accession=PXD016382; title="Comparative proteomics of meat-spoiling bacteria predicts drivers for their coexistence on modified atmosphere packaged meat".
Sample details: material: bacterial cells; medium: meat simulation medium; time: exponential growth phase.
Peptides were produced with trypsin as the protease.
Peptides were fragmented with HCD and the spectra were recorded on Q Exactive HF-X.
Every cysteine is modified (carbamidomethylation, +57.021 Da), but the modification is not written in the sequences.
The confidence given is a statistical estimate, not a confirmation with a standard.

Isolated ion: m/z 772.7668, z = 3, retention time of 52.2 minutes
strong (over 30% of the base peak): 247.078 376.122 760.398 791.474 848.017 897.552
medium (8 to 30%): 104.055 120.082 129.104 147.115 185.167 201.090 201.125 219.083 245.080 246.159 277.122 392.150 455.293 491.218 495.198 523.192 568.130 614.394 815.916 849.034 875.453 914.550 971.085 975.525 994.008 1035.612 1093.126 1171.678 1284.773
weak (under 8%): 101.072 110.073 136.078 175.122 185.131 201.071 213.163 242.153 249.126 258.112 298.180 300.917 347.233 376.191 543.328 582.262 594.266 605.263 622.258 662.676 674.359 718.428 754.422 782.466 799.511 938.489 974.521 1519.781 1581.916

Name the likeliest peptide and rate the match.
MDEFVLPTVIEKDGKPVATVK
Confidence: secure
Could also be: n/a

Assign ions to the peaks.
ion	m/z
Imm-M	104.055
Imm-F	120.082
y1-H2O	129.104
y1	147.115
int(VL-CO)	185.167
y4-NH3²⁺	201.125
int(VL)	213.163
a2	219.083
int(DE)	245.080
b2	247.078
int(EF-CO)	249.126
int(EF)	277.122
int(PTV)	298.180
y3	347.233
b3	376.122
int(EFV)	376.191
int(DEF)	392.150
int(DEFV)	491.218
a4	495.198
b4	523.192
a5	594.266
y6	614.394
b5	622.258
y15-H2O²⁺	782.466
y15²⁺	791.474
y8	799.511
y16²⁺	848.017
y17²⁺	897.552
y9	914.550
y18²⁺	971.085
y19²⁺	1035.612
y20²⁺	1093.126
y11	1171.678
y12	1284.773

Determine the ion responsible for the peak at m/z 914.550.
The identity of the m/z 914.550 peak is y9: the last 9 residues (DGKPVATVK), charge 1+.

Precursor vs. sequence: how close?
The expected m/z is 772.7555, making the error +14.6 ppm.